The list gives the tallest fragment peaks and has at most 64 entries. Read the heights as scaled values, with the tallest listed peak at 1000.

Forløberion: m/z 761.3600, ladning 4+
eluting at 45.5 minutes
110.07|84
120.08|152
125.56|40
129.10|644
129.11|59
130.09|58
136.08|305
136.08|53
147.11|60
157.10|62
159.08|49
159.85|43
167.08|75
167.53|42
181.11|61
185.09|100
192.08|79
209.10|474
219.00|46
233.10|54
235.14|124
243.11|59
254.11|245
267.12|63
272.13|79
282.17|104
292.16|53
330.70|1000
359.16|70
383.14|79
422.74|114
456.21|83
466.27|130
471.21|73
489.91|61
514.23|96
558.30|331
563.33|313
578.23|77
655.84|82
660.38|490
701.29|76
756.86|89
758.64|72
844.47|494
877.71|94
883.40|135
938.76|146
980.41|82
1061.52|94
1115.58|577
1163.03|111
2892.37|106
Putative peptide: EMASLSVETQSTSSEEMVPSSPSPPPPPR as its M+1 isotope
Probability: 60%
Alternatives: something unlisted [40%]
Precursor neutral mass: 3041.411 Da (M+1 peak)
Fragment matches: 330.70 -> y6^2+ | 1115.58 -> y11 | 844.47 -> y8 | 660.38 -> y6 | 558.30 -> y11^2+ | 563.33 -> y5 | 254.11 -> internal PSS-H2O | 466.27 -> y4 | 422.74 -> y8^2+ | 282.17 -> y5^2+ | 185.09 -> internal PS | 514.23 -> b5-H2O | 756.86 -> prec-NH3^4+ | 456.21 -> internal PSSPS | 272.13 -> internal PSS | 167.08 -> internal PS-H2O | 359.16 -> internal ETQ | 157.10 -> internal PS-CO | 233.10 -> a2 | 292.16 -> internal PPP

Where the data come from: Origin (species): Homo sapiens. Proteins were subjected to digestion with trypsin. Precursor fragmentation: HCD.